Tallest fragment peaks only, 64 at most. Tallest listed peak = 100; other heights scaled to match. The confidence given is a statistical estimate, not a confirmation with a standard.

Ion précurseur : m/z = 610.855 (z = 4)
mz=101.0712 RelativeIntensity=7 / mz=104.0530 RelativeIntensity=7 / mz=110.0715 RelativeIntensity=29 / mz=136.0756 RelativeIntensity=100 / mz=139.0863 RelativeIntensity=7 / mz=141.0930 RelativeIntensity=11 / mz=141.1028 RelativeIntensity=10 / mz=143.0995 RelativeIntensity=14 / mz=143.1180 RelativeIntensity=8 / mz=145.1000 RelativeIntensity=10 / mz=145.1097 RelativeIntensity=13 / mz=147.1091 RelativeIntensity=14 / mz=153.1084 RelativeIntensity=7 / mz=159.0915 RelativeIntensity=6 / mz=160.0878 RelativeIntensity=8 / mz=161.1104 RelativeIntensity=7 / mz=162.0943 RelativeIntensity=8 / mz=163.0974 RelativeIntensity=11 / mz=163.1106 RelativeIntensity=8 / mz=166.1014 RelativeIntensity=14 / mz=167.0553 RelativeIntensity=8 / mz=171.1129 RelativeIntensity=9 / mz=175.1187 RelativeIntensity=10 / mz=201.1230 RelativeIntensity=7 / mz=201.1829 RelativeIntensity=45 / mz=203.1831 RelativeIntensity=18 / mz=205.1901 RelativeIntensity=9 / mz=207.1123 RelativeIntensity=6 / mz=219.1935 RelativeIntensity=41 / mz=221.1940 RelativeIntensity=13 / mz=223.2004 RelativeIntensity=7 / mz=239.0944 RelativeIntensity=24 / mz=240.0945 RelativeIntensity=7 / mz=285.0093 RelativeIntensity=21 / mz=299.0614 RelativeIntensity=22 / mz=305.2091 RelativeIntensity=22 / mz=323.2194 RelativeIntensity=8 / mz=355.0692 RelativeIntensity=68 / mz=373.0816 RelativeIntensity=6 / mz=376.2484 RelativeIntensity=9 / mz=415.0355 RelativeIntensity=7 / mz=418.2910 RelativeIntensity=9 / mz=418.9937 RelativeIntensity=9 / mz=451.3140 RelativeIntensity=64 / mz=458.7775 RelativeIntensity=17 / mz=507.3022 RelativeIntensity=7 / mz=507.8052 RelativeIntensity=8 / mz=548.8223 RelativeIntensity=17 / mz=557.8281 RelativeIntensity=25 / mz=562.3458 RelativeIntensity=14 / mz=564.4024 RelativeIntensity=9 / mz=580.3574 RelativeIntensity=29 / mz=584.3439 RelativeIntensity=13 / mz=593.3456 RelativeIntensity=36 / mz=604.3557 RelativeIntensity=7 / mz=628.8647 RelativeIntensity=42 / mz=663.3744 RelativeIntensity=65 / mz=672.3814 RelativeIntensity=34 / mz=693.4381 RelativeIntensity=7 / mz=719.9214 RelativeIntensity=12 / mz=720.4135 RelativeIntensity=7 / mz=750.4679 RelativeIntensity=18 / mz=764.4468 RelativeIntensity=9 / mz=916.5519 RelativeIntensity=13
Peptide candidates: {"[iTRAQ8plex]-RIVNEPTAASLAYGLEK[iTRAQ8plex]": "near certain"}
Modified residues: an iTRAQ 8-plex tag on the N-terminus and an iTRAQ 8-plex tag on K17 | Calculated monoisotopic mass: 2439.3947 Da | Intensity explained: 51% | Backbone bonds with an ion: 11 of 16 | Measured neutral mass: 2439.391 Da | Cleavage: one end was not made by the enzyme | Order not shown by the fragments: R1-E5, L11-A12
Assignments: 136.08 imm. Y, 143.12 int(GL-CO), 171.11 int(GL), 201.12 int(SL), 305.21 whole tag, 451.31 y1, 458.78 b5++, 507.30 b6++, 507.81 b6++ M+1, 548.82 b7-H2O++, 557.83 b7++, 562.35 y2-H2O, 580.36 y2, 584.34 b8-H2O++, 593.35 b8++, 628.86 b9++, 663.37 b10-H2O++, 672.38 b10++, 693.44 y3, 719.92 b11-H2O++, 720.41 b11-NH3++, 750.47 y4, 764.45 b12++, 916.55 b5

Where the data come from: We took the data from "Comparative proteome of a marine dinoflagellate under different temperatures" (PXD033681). The biological material was derived from Prorocentrum donghaiense. Protein cleavage by trypsin. The fragmentation method was HCD, and the measurements were made on Q Exactive.